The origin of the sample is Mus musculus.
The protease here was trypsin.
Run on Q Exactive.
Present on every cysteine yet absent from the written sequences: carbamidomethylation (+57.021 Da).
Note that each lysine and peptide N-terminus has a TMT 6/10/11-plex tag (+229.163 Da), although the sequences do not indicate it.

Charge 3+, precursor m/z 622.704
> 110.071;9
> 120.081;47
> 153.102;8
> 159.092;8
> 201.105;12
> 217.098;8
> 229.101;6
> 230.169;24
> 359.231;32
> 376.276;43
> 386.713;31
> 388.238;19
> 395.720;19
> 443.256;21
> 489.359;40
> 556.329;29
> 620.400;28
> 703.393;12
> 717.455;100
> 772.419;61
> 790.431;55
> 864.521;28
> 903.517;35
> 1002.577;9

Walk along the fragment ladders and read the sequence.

With m/z 622.704 and charge 3+, the precursor has a neutral mass of 1865.090 Da.

Series: y; read from: C-terminus; start: water plus a proton (19.018):
y1 376.276: +357.258 = K(+229.16)
y2 489.359: +113.083 = L/I
y3 620.400: +131.041 = M
y4 717.455: +97.055 = P
y5 864.521: +147.066 = F
Subtract the last y ion from the whole peptide (MH+): 1001.58 = a stretch of undetermined residues

b series, read from the N-terminus, beginning at a proton (1.007):
b2 388.238: +387.231 = maybe A + S, or G + T, after taking off the terminal +229.16; order not shown
b4 556.329: +168.091 = maybe A + P; order not shown
b5 703.393: +147.064 = F
b6 790.431: +87.038 = S
b7 903.517: +113.086 = L/I
b8 1002.577: +99.060 = V

These singly charged ions give only part of the sequence: <gap 387.231><gap 168.091>FSLVFPMLK. Leu and Ile weigh the same, so both are written L.

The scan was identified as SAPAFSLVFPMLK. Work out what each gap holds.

387.231: (+229.16)-SA, 387.232 by calculation
168.091: PA, 168.090 by calculation
Its calculated mass is 1865.089 Da, and the precursor gives 1865.090.

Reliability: confident
Peaks accounted for: 376.28 [y1] | 489.36 [y2] | 620.40 [y3] | 717.46 [y4] | 359.23 [y4^2] | 864.52 [y5] | 388.24 [b2] | 556.33 [b4] | 703.39 [b5] | 790.43 [b6] | 903.52 [b7] | 1002.58 [b8] | 772.42 [b6-H2O] | 201.11 [internal PM-CO] | 229.10 [internal PM] | 120.08 [immonium F] | 230.17 [cleaved tag]